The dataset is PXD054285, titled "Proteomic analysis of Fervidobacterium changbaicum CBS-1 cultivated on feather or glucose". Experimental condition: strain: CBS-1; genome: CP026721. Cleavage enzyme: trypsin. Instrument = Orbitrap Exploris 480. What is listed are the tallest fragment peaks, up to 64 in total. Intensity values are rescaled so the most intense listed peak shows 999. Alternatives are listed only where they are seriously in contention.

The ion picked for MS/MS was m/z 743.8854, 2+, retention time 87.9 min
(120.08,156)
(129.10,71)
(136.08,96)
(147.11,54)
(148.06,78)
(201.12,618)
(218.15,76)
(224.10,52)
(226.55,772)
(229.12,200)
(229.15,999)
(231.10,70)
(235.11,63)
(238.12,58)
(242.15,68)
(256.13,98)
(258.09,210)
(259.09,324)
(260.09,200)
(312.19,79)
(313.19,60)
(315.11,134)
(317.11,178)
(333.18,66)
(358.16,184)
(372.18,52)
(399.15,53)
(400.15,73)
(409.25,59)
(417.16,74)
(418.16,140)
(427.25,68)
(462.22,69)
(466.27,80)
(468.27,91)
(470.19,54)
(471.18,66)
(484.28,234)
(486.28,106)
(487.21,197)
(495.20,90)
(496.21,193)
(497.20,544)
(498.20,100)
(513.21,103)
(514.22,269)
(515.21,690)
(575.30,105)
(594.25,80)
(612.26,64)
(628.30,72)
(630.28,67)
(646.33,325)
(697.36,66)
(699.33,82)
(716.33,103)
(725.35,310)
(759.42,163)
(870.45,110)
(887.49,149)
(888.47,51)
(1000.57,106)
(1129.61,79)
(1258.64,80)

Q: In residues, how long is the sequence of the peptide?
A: Number of residues: 13.

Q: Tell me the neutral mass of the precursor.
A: 1485.756 Da, the result of (m/z minus 1.00728) times 2.

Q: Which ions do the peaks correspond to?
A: y(1)-H2O at 129.10; y(1) at 147.11; a(2) at 201.12; y(2) at 218.15; b(2) at 229.12; y(3) at 333.18; b(3) at 358.16; internal IEE at 372.18; internal IALE at 427.25; y(4) at 462.22; internal ELQI at 484.28; b(4) at 487.21; y(5) at 575.30; y(7) at 759.42; y(8)-NH3 at 870.45; y(8) at 887.49; y(9) at 1000.57; y(10) at 1129.61; y(11) at 1258.64

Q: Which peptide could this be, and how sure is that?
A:
* DIEELQIALEDAK: secure

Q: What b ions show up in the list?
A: b2, b3 and b4.

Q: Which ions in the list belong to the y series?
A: y1, y2, y3, y4, y5, y7, y8, y9, y10 and y11.

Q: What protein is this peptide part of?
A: SLH domain-containing protein (CBS1_07150, A0AAE5XC89), residues 109 to 121.